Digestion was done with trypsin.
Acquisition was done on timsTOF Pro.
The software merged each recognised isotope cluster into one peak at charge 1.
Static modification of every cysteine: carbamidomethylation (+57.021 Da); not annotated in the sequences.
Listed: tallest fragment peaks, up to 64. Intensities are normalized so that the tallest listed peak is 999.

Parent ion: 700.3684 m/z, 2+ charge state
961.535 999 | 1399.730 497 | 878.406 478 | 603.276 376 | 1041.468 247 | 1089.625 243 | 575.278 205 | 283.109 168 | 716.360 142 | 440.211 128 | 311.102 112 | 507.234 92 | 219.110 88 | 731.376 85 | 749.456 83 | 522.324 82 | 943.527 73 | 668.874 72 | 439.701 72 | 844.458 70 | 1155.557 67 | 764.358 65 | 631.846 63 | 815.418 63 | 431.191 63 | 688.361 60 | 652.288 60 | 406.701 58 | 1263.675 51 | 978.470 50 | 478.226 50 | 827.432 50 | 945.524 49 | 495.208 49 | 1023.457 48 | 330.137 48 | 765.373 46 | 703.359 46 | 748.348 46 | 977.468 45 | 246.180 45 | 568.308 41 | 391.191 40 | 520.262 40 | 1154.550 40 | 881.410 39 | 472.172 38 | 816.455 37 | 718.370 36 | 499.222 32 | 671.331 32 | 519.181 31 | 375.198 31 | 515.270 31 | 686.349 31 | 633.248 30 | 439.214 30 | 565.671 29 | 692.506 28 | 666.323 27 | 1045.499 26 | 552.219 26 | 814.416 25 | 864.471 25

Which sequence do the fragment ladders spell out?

With m/z 700.3684 and charge 2+, the precursor has a neutral mass of 1398.722 Da.

Start at 19.018 (water plus a proton) and follow the y series from the C-terminus:
y2 246.180: +227.162 = possibly K + V
y4 522.324: +276.144 = possibly L/I + Y
y6 749.456: +227.132 = possibly A + R, or L/I + N, or Q + V
y7 864.471: +115.015 = D
y8 961.535: +97.064 = P
y9 1089.625: +128.090 = K
Step from the final y ion to the whole peptide (MH+): 310.10 = possibly M(+15.99) + Y

b series, reading in from the N-terminus, initial value a proton (1.007):
b2 311.102: +310.095 = possibly M(+15.99) + Y
b? 764.358: +453.256 = residues left unassigned
b? 878.406: +114.048 = N
b? 1041.468: +163.062 = Y
b? 1154.550: +113.082 = L/I
From the final b ion to the whole peptide (MH+ minus water): 227.17 = possibly K + V

b 764.358 plus y 749.456 differs from the neutral mass plus two protons by 113.08 = L/I

That gives (310.095 Da)KPDLNYL(227.162 Da); these steps do not settle the rest. Any L could be I.

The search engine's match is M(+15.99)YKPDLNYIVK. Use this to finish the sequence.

- M(+15.99)Y: calculated 310.099, observed 310.095
- VK: calculated 227.163, observed 227.162
Whole peptide: calculated 1398.722 Da, measured 1398.722.

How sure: high
Peak labels:
246.180  y2 +VK
522.324  y4 +YI
749.456  y6 +LN
864.471  y7 +D
961.535  y8 +P
1089.625  y9 +K
311.102  b2 +M(+15.99)Y
764.358  b6
878.406  b7 +N
439.701  b7 2+
1041.468  b8 +Y
1154.550  b9 +I
943.527  y8-H2O
375.198  b3-CH4SO
431.191  b7-NH3 2+
977.468  b8-CH4SO
1023.457  b8-H2O
283.109  a2
1399.730  p
440.211  internal PDLN
603.276  internal PDLNY
716.360  internal PDLNYI
978.470  b8-CH4SO 13C